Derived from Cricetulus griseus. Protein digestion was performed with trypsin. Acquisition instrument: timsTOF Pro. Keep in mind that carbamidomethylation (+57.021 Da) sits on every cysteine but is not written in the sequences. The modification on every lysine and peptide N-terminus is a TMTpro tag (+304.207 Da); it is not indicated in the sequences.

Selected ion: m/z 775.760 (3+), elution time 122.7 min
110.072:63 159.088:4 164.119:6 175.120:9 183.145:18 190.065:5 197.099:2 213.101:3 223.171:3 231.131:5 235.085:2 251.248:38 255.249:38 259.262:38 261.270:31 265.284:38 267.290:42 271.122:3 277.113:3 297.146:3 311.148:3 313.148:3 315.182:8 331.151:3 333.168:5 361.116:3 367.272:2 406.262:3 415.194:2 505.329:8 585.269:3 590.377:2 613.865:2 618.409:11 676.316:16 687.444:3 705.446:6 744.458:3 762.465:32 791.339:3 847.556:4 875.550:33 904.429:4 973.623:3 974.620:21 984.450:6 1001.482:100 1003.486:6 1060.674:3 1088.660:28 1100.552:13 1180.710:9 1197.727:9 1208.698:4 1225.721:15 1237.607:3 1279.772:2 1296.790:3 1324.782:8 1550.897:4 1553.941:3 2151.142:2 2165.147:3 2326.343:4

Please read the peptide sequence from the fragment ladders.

A neutral mass of 2324.258 Da follows from the precursor at m/z 775.760 with charge 3+.

Starting from water plus a proton (19.018), the y series reads from the C-terminus:
y1 175.120: +156.102 = R
y? 676.316: +501.196 = an unresolved gap
y? 791.339: +115.023 = D
y? 904.429: +113.090 = L/I
y? 1001.482: +97.053 = P
y? 1100.552: +99.070 = V
y? 1237.607: +137.055 = H
MH+ - last y ion: 1087.66 = an unresolved gap

b series from the N-terminal end, starting value H+ (1.007):
b1 406.262: +405.255 = T with the terminal +304.21
b2 505.329: +99.067 = V
b3 618.409: +113.080 = L/I
b4 705.446: +87.037 = S
b5 762.465: +57.019 = G
b6 875.550: +113.085 = L/I
b7 974.620: +99.070 = V
b8 1088.660: +114.040 = N
b9 1225.721: +137.061 = H
b10 1324.782: +99.061 = V
b? 2151.142: +826.360 = an unresolved gap
Gap from the last b ion to MH+ - H2O: 156.11 = R

Combined: TVLSGLVNHVPLD[501.196]R. These steps give only the mass of each gap. I and L are not distinguished.

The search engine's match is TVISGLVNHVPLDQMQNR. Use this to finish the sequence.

501.196 = QMQN (calculated 501.201)
Its calculated mass is 2324.260 Da, and the precursor gives 2324.258.

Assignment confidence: 0.99
Peaks accounted for: y1 175.120 | y5 676.316 | y6 791.339 | y7 904.429 | y8 1001.482 | y9 1100.552 | y10 1237.607 | b1 406.262 | b2 505.329 | b3 618.409 | b4 705.446 | b5 762.465 | b6 875.550 | b7 974.620 | b8 1088.660 | b9 1225.721 | b10 1324.782 | b17 2151.142 | y8-NH3 984.450 | b5-H2O 744.458 | b9-NH3 1208.698 | a6 847.556 | a9 1197.727 | a10 1296.790 | int(PLDQM) 585.269 | Imm-H 110.072